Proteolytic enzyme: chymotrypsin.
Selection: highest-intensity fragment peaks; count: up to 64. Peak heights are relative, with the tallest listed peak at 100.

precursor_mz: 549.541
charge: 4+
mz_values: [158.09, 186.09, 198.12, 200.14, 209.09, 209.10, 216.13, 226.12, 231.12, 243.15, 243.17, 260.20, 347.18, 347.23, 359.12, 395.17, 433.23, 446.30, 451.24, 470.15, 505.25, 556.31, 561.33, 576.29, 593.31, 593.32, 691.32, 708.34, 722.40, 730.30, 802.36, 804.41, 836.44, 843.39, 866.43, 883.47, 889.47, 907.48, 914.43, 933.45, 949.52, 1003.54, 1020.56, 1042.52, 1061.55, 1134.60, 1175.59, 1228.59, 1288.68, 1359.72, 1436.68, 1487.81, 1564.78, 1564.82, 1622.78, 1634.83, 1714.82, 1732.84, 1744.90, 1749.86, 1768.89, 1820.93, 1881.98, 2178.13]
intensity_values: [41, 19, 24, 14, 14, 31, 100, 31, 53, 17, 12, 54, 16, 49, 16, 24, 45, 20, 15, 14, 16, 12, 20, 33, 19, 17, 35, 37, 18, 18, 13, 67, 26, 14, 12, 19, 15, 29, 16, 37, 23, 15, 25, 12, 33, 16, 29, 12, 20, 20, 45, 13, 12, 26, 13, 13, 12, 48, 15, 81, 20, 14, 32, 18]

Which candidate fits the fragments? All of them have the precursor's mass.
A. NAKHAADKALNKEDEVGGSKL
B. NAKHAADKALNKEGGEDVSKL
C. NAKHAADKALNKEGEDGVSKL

The answer is B, NAKHAADKALNKEGGEDVSKL. Per candidate, the matched b and y ions number 19 for A, 23 for B and 21 for C.

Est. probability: 99%
Peaks accounted for: 158.09 a2; 186.09 b2; 198.12 internal SK-H2O; 200.14 internal AK; 209.10 internal HA; 216.13 internal SK; 243.15 internal NK; 243.17 y2-NH3; 260.20 y2; 347.23 y3; 359.12 internal GGED; 395.17 internal HAAD; 433.23 b4-H2O; 446.30 y4; 451.24 b4; 505.25 b5-NH3; 561.33 y5; 576.29 b6-NH3; 593.32 b6; 691.32 b7-NH3; 708.34 b7; 804.41 y8; 836.44 b8; 866.43 b17-H2O²⁺; 889.47 b9-H2O; 907.48 b9; 933.45 y9; 1003.54 b10-NH3; 1020.56 b10; 1061.55 y10; 1134.60 b11; 1175.59 y11; 1288.68 y12; 1359.72 y13; 1487.81 y14; 1634.83 b16; 1732.84 b17-NH3; 1744.90 y17; 1749.86 b17; 1881.98 y18